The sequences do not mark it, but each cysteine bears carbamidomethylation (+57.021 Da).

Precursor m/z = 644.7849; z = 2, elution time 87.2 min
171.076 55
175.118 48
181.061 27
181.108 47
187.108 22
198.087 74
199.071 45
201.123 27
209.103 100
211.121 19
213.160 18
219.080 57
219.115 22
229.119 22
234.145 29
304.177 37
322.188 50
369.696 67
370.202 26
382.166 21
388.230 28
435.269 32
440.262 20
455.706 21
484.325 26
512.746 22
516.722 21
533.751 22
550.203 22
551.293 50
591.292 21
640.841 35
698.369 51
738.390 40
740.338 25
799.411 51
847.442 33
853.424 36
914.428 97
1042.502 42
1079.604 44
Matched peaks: y1 +R 175.118, y3 +VN 388.230, y4 +Y 551.293, y5 +F 698.369, y6 +T 799.411, y7 +D 914.428, y8 +Q 1042.502, y8-H2O++ 512.746, a2 219.080
Sequence: DMQDTFYVNR
Conf.: 0.99
Competing matches: n/a
PTMs: none; Matched intensity: 29%; Protein: Phenylalanine--tRNA ligase alpha subunit (pheS, O67087); Measured neutral mass: 1287.555 Da
Another precursor seems to contribute: HALIIYDDLSK [z=2] - b2 209.103, y2 234.145, b3 322.188, b4 435.269, y7 853.424, y9 1079.604

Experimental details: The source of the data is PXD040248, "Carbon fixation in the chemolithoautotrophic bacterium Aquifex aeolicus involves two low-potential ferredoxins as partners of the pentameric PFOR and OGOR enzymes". Sample species: Aquifex aeolicus. Conditions of this sample: strain: VF5; material: cells; medium: SME mineral medium with H2/CO2 and thiosulfate; time: late exponential phase; extract: soluble fraction. Digestion enzyme: trypsin. Fragmentation by HCD; spectra measured on Q Exactive.